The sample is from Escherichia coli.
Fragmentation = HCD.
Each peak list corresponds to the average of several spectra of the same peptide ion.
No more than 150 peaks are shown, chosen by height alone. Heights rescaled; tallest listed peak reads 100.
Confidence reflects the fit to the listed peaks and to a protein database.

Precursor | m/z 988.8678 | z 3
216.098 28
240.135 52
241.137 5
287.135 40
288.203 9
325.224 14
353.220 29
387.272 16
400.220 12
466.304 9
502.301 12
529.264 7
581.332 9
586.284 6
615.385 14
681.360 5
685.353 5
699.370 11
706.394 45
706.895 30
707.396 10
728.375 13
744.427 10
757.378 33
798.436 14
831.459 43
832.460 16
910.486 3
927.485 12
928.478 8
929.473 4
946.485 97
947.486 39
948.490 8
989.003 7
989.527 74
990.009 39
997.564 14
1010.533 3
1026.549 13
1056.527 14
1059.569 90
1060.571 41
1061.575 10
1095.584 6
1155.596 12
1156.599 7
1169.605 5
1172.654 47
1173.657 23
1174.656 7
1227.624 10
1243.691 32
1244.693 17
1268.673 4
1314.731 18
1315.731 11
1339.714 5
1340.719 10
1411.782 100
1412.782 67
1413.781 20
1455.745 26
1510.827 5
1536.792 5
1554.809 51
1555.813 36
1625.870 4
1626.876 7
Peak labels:
m/z 1411.78: y13
m/z 946.49: y8
m/z 1059.57: y9
m/z 1412.78: y13 M+1
m/z 240.14: int PAA
m/z 1172.65: y10
m/z 706.39: y13²⁺
m/z 831.46: y7
m/z 1060.57: y9 M+1
m/z 287.14: b3
m/z 947.49: y8 M+1
m/z 1243.69: y11
m/z 706.90: y13²⁺ M+1
m/z 353.22: int PAAL
m/z 216.10: b2
m/z 1173.66: y10 M+1
m/z 1413.78: y13 M+2
m/z 1314.73: y12
m/z 1244.69: y11 M+1
m/z 387.27: y3
m/z 832.46: y7 M+1
m/z 798.44: b8
m/z 997.56: b10
m/z 615.39: y5
m/z 400.22: b4
m/z 502.30: y4
m/z 699.37: b7
m/z 1315.73: y12 M+1
m/z 744.43: y6
m/z 707.40: y13²⁺ M+2
m/z 1061.58: y9 M+2
m/z 466.30: int PAALI
m/z 288.20: y2
m/z 581.33: int PAALID
m/z 948.49: y8 M+2
m/z 1626.88: y15 M+1
m/z 529.26: b5
m/z 1174.66: y10 M+2
m/z 586.28: b6
m/z 1339.71: b13
m/z 1536.79: b15-NH3
m/z 681.36: b7-H2O
m/z 241.14: int PAA M+1
m/z 1625.87: y15
Matches:
  SQAIEGLVKANDIDVPAALIDSEIDVLR: 99%
Mods: none | Elemental formula: C129H218N34O45 | Monoisotopic mass: 2963.5815 Da | From protein: Trigger factor (tig, P0A850) | Position in protein: 288-315 | Organism: Escherichia coli